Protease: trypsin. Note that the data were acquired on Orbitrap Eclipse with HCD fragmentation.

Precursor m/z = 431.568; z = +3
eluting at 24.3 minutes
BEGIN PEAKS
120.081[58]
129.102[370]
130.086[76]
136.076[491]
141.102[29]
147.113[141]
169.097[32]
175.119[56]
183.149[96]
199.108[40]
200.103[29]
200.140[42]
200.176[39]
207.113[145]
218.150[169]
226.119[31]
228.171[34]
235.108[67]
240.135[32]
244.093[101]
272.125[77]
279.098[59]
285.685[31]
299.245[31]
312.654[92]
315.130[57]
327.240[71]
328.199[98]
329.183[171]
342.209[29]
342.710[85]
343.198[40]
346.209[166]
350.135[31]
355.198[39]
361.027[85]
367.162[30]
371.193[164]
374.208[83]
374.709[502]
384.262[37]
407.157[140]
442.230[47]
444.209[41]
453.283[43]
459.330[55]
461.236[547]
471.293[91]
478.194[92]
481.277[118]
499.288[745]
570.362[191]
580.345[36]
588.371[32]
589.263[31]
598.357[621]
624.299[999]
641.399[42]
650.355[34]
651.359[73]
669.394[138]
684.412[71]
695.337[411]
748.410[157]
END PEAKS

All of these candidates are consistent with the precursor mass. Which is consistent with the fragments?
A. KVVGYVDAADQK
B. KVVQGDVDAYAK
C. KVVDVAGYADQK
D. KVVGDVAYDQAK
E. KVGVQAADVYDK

The answer is D. b and y ions matched: 5 for A, 4 for B, 7 for C, 13 for D and 3 for E.

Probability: 99%
Peak annotations:
  147.11 y1
  218.15 y2
  346.21 y3
  461.24 y4
  624.30 y5
  312.65 y5 2+
  695.34 y6
  228.17 b2
  327.24 b3
  384.26 b4
  499.29 b5
  598.36 b6
  669.39 b7
  129.10 y1-H2O
  130.09 y1-NH3
  200.14 y2-H2O
  328.20 y3-H2O
  329.18 y3-NH3
  444.21 y4-NH3
  481.28 b5-H2O
  580.35 b6-H2O
  200.18 a2
  299.25 a3
  471.29 a5
  570.36 a6
  641.40 a7
  200.10 int(QA)
  207.11 int(AY-CO)
  235.11 int(AY)
  244.09 int(DQ)
  272.13 int(VGD)
  279.10 int(YD)
  315.13 int(DQA)
  350.14 int(AYD)
  371.19 int(VVGD)
  407.16 int(YDQ)
  478.19 int(AYDQ)
  136.08 Y immonium